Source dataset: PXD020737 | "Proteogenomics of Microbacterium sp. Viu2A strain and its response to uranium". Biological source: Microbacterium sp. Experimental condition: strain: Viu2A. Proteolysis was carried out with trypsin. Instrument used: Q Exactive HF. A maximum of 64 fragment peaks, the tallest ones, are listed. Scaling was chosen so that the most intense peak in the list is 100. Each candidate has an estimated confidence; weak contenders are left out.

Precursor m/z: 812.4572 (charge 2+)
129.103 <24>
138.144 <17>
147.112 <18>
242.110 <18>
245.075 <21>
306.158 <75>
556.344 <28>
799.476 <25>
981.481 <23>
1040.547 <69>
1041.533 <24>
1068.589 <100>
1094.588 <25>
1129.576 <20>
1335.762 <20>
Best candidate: AGEDALRELIPGLAAK
Estimated confidence: about even, 60%
Ion assignments:
y1-H2O 129.103
y1 147.112
y6 556.344
b10 1068.589